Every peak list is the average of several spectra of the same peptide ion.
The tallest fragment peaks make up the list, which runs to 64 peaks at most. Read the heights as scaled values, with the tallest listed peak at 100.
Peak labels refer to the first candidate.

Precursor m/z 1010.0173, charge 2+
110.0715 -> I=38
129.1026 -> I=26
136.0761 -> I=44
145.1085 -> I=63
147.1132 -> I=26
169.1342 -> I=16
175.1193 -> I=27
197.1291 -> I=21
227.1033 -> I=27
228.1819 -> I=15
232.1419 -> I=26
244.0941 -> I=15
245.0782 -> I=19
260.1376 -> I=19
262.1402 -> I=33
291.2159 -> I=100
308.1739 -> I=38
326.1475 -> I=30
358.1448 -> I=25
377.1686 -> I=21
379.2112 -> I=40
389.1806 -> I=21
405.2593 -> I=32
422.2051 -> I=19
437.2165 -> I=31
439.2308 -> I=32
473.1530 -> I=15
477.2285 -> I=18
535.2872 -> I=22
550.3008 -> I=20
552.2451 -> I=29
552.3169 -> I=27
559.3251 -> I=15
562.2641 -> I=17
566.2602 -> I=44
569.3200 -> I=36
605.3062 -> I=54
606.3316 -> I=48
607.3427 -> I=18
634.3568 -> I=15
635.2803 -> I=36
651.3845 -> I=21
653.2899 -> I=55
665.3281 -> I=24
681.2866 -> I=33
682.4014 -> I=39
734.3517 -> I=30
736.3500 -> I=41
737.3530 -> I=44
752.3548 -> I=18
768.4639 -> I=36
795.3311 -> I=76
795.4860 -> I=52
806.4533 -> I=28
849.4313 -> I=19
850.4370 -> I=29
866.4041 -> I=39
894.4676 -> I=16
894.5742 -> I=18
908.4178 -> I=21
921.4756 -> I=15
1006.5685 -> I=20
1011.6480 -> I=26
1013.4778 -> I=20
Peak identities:
291.2159,y1
405.2593,y2
606.3316,y4
806.4533,y6
1006.5685,y8
308.1739,b1
437.2165,b2
566.2602,b3
653.2899,b4
752.3548,b5
866.4041,b6
1013.4778,b7
635.2803,b4-H2O
734.3517,b5-H2O
136.0761,imm. Y
145.1085,tag ion
607.3427,y4+i
Matches: {"[iTRAQ4plex]-YEESVNFISSISNNK[iTRAQ4plex]": "99%"}
Formula: C83[13C]6H139N21[15N]2O30 | Intensity explained: 34% | Stretches of unproven order: I8-S9, S10-I11, S12-N13

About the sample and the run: Sample from Plasmodium falciparum. Fragment ions were generated by HCD.